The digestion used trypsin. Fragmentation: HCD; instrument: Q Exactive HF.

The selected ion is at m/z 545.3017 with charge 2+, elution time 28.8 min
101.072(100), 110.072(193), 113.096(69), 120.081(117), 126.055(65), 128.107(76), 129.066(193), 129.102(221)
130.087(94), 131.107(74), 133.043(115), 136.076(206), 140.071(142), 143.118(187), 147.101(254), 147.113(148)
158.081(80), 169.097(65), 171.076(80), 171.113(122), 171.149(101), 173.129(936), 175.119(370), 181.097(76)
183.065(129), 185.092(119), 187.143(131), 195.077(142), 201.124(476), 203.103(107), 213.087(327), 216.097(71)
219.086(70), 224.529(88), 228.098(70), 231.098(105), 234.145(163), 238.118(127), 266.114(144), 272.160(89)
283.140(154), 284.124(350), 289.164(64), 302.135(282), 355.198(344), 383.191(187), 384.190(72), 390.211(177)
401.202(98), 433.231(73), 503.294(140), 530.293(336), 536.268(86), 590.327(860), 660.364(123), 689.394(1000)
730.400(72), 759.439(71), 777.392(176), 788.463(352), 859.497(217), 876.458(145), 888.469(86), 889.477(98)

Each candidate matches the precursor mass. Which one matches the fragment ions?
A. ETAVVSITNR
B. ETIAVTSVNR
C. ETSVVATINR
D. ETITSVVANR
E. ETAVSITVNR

Choose A, ETAVVSITNR.

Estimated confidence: 0.99
Annotation: 175.119 = y1, 289.164 = y2, 390.211 = y3, 503.294 = y4, 590.327 = y5, 689.394 = y6, 788.463 = y7, 859.497 = y8, 231.098 = b2, 302.135 = b3, 401.202 = b4, 213.087 = b2-H2O, 284.124 = b3-H2O, 383.191 = b4-H2O, 203.103 = a2, 272.160 = int TAV